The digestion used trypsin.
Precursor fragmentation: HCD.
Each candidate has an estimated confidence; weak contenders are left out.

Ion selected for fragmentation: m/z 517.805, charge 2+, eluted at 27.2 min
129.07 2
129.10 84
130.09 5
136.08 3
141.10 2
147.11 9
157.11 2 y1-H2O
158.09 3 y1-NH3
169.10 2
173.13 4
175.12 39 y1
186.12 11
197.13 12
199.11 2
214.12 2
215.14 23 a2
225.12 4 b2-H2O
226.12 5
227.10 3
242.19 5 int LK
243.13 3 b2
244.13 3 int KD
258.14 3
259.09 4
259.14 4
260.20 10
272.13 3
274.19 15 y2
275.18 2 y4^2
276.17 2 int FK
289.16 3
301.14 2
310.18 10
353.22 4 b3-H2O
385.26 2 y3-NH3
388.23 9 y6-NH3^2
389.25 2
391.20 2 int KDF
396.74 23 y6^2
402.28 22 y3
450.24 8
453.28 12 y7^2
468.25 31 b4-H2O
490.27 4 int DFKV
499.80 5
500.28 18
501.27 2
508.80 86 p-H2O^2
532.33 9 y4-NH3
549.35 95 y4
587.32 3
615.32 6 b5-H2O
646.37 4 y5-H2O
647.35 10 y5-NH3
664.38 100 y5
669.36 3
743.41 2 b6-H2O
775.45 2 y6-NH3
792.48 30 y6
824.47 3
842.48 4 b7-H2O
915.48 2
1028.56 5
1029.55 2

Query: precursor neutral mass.
1033.595 Da, where the mass equals 2 times (m/z − 1.00728).

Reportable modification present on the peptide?
No, none.

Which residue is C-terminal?
Arginine, written R.

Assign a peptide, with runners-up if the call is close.
  ELKDFKVR - 0.99

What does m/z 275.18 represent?
The ion observed at m/z 275.18 is y4^2. It represents the last 4 residues (FKVR), charge 2+.

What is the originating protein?
Protein-arginine deiminase type-1 (PADI1, Q9ULC6), residues 86 to 93.